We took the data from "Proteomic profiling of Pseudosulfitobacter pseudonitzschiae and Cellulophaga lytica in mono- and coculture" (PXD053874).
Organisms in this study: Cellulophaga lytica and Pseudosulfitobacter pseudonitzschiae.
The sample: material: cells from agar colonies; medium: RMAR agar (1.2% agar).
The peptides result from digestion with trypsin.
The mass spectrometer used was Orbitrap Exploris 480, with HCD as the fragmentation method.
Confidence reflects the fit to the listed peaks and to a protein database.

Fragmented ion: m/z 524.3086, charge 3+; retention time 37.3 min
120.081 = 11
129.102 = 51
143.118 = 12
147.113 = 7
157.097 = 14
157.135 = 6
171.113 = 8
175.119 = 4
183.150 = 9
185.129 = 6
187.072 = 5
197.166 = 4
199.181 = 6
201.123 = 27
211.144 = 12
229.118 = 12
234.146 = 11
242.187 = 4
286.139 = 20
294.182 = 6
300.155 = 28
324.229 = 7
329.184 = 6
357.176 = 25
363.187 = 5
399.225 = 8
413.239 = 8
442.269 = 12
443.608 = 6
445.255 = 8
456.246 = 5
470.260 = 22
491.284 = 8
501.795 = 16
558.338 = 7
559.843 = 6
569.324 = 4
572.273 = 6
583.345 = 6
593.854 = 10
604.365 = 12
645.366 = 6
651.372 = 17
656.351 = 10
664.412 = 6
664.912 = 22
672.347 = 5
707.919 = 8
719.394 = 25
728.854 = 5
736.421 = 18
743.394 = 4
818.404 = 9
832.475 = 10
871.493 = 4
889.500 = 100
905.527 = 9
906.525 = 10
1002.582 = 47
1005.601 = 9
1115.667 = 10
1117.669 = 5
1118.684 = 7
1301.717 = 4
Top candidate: VGLDALIGIDLKESK - 99%
Chemical formula: C70H123N17O23
Monoisotopic mass: 1569.8978 Da
Precursor error: +3.9 ppm
Protein's organism: Cellulophaga lytica
Identified fragments:
a2 129.102
int GL-CO 143.118
y1 147.113
b2 157.097
int AL-CO 157.135
int GL 171.113
int AL 185.129
int DA 187.072
int LD-CO 201.123
int LD 229.118
y2 234.146
a3 242.187
int GLD 286.139
int LDA 300.155
int GLDA 357.176
y3 363.187
int IGID 399.225
int LDAL 413.239
y8^2 445.255
b5 456.246
y4 491.284
y9^2 501.795
y10^2 558.338
b6 569.324
y11^2 593.854
y5 604.365
y12^2 651.372
b7-H2O 664.412
y13^2 707.919
y6 719.394
y14^2 736.421
y7 832.475
y8-H2O 871.493
y8 889.500
y9 1002.582
y10 1115.667
y12 1301.717